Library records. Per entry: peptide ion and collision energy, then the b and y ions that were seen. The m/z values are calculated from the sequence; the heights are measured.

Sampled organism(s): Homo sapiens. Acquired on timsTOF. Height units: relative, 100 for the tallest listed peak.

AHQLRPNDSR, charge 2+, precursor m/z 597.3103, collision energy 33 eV
209.103	54	b2
262.151	86	y2
337.162	41	b3
450.246	35	b4
588.274	81	y5
606.347	71	b5
932.470	100	b8

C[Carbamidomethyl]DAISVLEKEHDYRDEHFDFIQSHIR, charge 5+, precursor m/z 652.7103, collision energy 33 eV
276.065	90	b2
347.102	100	b3
425.262	97	y3
460.186	72	b4
512.294	91	y4
547.218	50	b5
573.279	47	b10 2+
640.353	80	y5
753.437	38	y6
900.505	71	y7
980.939	84	b16 2+
1015.532	53	y8
1016.508	50	b9

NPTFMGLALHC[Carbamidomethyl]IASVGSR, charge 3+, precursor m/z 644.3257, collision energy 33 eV
319.172	17	y3
418.241	13	y4
460.219	19	b4
493.745	24	y9 2+
505.273	20	y5
550.287	37	y10 2+
576.310	17	y6
585.806	20	y11 2+
621.792	21	b11 2+
642.348	14	y12 2+
670.859	100	y13 2+
689.394	18	y7
736.379	26	y14 2+
761.365	13	b7
809.913	17	y15 2+
835.413	16	b16 2+
849.425	13	y8
860.437	23	y16 2+
908.964	34	y17 2+
986.484	21	y9
1099.568	13	y10
1471.751	3	y14

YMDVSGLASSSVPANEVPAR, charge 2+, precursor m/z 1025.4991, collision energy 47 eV
343.209	67	y3
410.138	44	b3
509.206	89	b4
571.320	45	y5
596.238	37	b5
685.363	100	y6
766.344	54	b7
837.381	31	b8
853.453	89	y8
924.413	23	b9
952.521	34	y9
1011.445	53	b10
1039.553	86	y10
1197.546	12	b12
1213.617	65	y12
1284.654	65	y13
1479.678	35	b15
1608.721	32	b16

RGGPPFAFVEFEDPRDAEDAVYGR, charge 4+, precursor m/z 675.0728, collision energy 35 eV
271.151	13	b3
342.185	14	b7 2+
368.204	11	b4
494.272	13	y4
565.309	11	y5
612.325	20	b6
624.802	100	y11 2+
680.336	17	y6
682.315	3	y12 2+
683.362	36	b7
746.837	11	y13 2+
820.371	17	y14 2+
830.431	23	b8
880.416	10	y8
884.892	13	y15 2+
929.499	11	b9
934.427	10	y16 2+
944.952	12	b17 2+
995.443	13	y9

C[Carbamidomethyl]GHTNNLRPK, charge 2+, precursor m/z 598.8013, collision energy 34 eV
355.118	49	b3
400.267	29	y3
456.166	43	b4
513.351	11	y4
570.209	29	b5
627.394	100	y5
684.252	41	b6
741.437	98	y6
797.336	27	b7
842.484	89	y7
953.437	24	b8
979.543	19	y8

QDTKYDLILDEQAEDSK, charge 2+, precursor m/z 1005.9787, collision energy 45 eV
349.172	27	y3
549.251	48	y5
636.299	23	b5
806.353	100	y7
921.380	63	y8
977.494	64	b8
1034.464	48	y9
1090.578	51	b9
1147.548	70	y10
1205.605	49	b10
1260.632	37	y11

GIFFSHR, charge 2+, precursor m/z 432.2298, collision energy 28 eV
175.119	9	y1
312.178	7	y2
399.210	46	y3
546.278	99	y4
689.341	3	b6
693.347	100	y5

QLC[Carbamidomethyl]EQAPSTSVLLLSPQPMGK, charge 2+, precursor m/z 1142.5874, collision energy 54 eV
432.228	41	y4
531.223	45	b4
560.286	67	y5
657.339	48	y6
659.282	100	b5
730.319	45	b6
744.371	72	y7
857.455	35	y8
914.404	38	b8
970.539	25	y9
1083.623	8	y10
1269.724	46	y12
1314.636	19	b12
1625.893	21	y16

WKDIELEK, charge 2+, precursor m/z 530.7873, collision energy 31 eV
276.155	32	y2
389.239	62	y3
430.208	34	b3
518.282	23	y4
543.293	33	b4
631.366	56	y5
672.335	28	b5
746.393	100	y6
785.419	23	b6
874.488	16	y7

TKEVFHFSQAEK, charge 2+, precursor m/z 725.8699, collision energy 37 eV
359.193	59	b3
458.261	67	b4
562.283	86	y5
605.329	100	b5
709.352	100	y6
846.410	70	y7
993.479	89	y8

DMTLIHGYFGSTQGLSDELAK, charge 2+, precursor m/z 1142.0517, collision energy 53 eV
331.234	50	y3
460.277	47	y4
461.206	29	b4
574.291	31	b5
575.304	100	y5
711.349	47	b6
768.371	73	b7
775.420	32	y7
832.441	43	y8
1135.524	45	b10

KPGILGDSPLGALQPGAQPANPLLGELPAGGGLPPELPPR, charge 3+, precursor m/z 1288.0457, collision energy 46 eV
674.385	60	b14 2+
681.393	32	b7
768.425	14	b8
805.457	40	y7
835.467	61	y17 2+
850.970	6	b18 2+
940.536	100	y19 2+
975.562	46	y9
1097.105	6	b23 2+
1303.221	50	b27 2+
1347.763	29	b14
1351.747	52	b28 2+
1556.843	54	y16
1648.885	21	y34 2+

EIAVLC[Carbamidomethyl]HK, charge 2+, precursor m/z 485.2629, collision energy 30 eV
243.134	39	b2
284.172	31	y2
314.171	49	b3
444.202	98	y3
526.324	40	b5
557.286	100	y4
656.355	26	y5
727.392	41	y6
840.476	20	y7